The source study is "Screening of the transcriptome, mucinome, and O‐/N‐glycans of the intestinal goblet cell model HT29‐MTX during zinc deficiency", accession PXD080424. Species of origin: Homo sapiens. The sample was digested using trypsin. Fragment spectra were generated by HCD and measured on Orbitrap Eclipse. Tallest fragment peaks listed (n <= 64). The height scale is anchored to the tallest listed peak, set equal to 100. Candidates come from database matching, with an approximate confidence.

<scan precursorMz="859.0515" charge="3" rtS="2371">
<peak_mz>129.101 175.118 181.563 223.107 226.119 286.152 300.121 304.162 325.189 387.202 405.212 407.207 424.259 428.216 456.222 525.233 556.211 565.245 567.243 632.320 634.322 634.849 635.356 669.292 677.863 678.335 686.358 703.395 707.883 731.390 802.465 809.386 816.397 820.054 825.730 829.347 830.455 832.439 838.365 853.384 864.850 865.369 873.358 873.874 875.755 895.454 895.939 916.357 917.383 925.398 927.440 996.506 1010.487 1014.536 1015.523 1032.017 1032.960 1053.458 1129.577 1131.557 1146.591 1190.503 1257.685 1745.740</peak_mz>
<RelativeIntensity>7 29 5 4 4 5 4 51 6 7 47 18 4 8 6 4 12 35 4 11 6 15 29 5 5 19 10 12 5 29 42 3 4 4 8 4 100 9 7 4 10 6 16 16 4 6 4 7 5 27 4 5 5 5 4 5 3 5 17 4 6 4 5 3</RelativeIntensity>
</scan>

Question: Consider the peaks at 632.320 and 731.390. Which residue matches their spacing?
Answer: The gap is 99.070, which matches valine (V), residue mass 99.068.

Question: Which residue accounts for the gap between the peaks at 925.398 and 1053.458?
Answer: The residue matching the gap of 128.060 is glutamine (Q), residue mass 128.059.

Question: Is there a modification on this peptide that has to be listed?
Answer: Yes. Modification list: trioxidation on C14, carbamidomethylation on C17 and carbamidomethylation on C19.

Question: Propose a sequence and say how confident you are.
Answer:
#1 SYRPGAVVPSDKNC[Trioxidation]QSC[Carbamidomethyl]LC[Carbamidomethyl]TER (90%)

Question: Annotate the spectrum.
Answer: 830.455 -> b8, 304.162 -> y2, 405.212 -> y3, 802.465 -> a8, 565.245 -> y4, 731.390 -> b7, 175.118 -> y1, 925.398 -> y7, 678.335 -> y5, 407.207 -> b3, 1129.577 -> b11, 873.358 -> y14^2, 703.395 -> a7, 632.320 -> b6, 686.358 -> b13^2, 864.850 -> y14-NH3^2, 428.216 -> PSDK internal, 838.365 -> y6, 387.202 -> y3-H2O, 325.189 -> PGAV internal, 1014.536 -> b10, 286.152 -> y2-H2O, 1053.458 -> y8, 1257.685 -> b12, 223.107 -> a2, 853.384 -> precursor-NH3^3, 300.121 -> PSD internal, 226.119 -> PGA internal, 424.259 -> PGAVV internal

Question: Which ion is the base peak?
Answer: The peak at m/z 830.455 is assigned to b8, which represents the first 8 residues (SYRPGAVV), charge 1+.